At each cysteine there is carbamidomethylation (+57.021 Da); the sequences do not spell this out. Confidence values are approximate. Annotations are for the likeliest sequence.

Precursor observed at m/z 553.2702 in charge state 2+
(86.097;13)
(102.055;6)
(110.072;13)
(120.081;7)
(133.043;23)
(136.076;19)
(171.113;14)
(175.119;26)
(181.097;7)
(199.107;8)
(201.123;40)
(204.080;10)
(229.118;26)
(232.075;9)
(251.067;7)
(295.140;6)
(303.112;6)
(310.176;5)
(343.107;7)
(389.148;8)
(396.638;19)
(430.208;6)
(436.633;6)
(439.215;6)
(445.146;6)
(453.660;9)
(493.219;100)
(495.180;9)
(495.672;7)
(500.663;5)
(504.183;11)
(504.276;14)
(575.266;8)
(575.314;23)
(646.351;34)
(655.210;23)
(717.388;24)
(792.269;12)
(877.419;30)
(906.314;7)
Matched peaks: L/I immonium = 86.097; E immonium = 102.055; C(cam) immonium = 133.043; y1 = 175.119; a2 = 201.123; int(CA-CO) = 204.080; b2 = 229.118; int(CA) = 232.075; int(CAA) = 303.112; b3 = 389.148; y8-H2O(2+) = 430.208; y8(2+) = 439.215; y4 = 504.276; y5 = 575.314; y6 = 646.351; y7 = 717.388; y8 = 877.419
Top candidate: VECAAATIDR
Conf.: high, 99%
Formula: C44H76N14O17S
Theoretical neutral mass: 1104.5234 Da
Error: +2.2 ppm
Matched intensity: 49%
Cleavages seen: 6 of 9
Measured neutral mass: 1104.526 Da
Order not fixed by the main ion series: V1-E2, T7-D9

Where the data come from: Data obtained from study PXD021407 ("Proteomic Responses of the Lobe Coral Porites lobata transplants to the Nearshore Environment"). The origin of the sample is Porites lobata. Sample details: material: coral fragment; extract: host S9 post-mitochondrial protein fraction, tryptic digest. Proteins were subjected to digestion with trypsin. Precursors were fragmented using HCD; instrument: Q Exactive.